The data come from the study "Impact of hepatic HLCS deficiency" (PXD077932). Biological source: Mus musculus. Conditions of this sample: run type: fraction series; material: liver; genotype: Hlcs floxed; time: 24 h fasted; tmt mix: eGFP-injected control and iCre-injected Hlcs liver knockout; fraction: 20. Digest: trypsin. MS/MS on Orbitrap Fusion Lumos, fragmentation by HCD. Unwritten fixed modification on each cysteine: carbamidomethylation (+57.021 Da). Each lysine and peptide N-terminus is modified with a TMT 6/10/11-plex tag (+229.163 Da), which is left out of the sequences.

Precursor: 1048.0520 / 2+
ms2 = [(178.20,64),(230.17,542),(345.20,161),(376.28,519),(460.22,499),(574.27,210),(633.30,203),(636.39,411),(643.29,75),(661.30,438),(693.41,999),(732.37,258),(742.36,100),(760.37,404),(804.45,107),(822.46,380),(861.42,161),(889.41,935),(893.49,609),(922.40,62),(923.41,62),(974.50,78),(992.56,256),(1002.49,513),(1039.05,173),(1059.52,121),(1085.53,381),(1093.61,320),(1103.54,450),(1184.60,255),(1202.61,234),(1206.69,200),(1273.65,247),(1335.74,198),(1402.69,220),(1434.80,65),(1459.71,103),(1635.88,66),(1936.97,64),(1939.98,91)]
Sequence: DDNSVELTVAEGPYK
Reliability: firm
Formula: C86[13C]8H149N19[15N]2O32; Precursor error: +0.4 ppm; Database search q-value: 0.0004; Protein's organism: Mus musculus; Observed mass: 2094.089 Da
Peak assignments: 230.17 cleaved tag, 345.20 b1, 376.28 y1, 460.22 b2, 574.27 b3, 633.30 a4, 636.39 y3, 643.29 b4-H2O, 661.30 b4, 693.41 y4, 732.37 a5, 742.36 b5-H2O, 760.37 b5, 804.45 y5-H2O, 822.46 y5, 861.42 a6, 889.41 b6, 893.49 y6, 974.50 a7, 992.56 y7, 1002.49 b7, 1039.05 p-H2O^2+, 1085.53 b8-H2O, 1093.61 y8, 1103.54 b8, 1184.60 b9-H2O, 1202.61 b9, 1206.69 y9, 1273.65 b10, 1335.74 y10, 1402.69 b11, 1434.80 y11, 1459.71 b12, 1635.88 y13